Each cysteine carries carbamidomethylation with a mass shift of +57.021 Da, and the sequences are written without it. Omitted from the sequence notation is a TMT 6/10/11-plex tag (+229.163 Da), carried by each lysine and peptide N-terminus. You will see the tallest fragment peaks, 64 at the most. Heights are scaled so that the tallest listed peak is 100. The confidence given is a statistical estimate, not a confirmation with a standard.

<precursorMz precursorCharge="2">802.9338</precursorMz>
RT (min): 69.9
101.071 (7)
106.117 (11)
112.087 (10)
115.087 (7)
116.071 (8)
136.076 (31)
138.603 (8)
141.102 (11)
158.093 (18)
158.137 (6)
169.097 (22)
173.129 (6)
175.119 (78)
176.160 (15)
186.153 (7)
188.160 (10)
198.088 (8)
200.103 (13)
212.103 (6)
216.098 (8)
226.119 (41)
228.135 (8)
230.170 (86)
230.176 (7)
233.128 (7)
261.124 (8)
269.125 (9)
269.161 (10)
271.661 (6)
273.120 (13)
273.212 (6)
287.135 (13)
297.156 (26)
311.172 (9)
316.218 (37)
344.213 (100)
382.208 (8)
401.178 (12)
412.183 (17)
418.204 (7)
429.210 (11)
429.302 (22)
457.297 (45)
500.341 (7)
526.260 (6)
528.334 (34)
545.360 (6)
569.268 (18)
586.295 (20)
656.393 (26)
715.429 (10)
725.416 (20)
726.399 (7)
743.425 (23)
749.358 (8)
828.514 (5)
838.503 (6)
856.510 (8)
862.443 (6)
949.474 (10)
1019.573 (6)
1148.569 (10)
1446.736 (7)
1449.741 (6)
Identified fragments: 175.119 is y1; 418.204 is y4; 586.295 is y6; 749.358 is y7; 862.443 is y8; 949.474 is y9; 1148.569 is y11; 344.213 is b1; 457.297 is b2; 528.334 is b3; 656.393 is b4; 743.425 is b5; 856.510 is b6; 1019.573 is b7; 158.093 is y1-NH3; 273.120 is y2-NH3; 401.178 is y4-NH3; 569.268 is y6-NH3; 725.416 is b5-H2O; 726.399 is b5-NH3; 838.503 is b6-H2O; 316.218 is a1; 429.302 is a2; 500.341 is a3; 715.429 is a5; 828.514 is a6; 141.102 is PA-CO internal; 169.097 is PA internal; 198.088 is QS-H2O internal; 200.103 is AQ internal; 216.098 is QS internal; 226.119 is PAG internal; 233.128 is YP-CO internal; 261.124 is YP internal; 269.125 is AQS-H2O internal; 287.135 is AQS internal; 297.156 is PAGA internal; 412.183 is PAGAD internal; 101.071 is immonium Q; 112.087 is immonium R-NH3; 136.076 is immonium Y; 230.170 is whole tag
Likeliest peptide: NLAQSIYPAGADR, 99%
Share of listed intensity explained: 83%
Cleavages seen: 9 of 12
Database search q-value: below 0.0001

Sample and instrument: Organism(s): Drosophila melanogaster. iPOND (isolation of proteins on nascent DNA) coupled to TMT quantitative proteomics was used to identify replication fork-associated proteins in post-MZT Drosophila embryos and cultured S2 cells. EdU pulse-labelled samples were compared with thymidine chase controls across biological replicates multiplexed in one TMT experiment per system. Sample conditions: material: whole embryos; time: 3-5 h after egg laying (post-MZT); extract: iPOND streptavidin pull-down of EdU-labelled nascent chromatin; multiplexed conditions: EdU pulse and thymidine chase replicates. The proteins were cleaved with trypsin. Tandem mass spectra were obtained by HCD.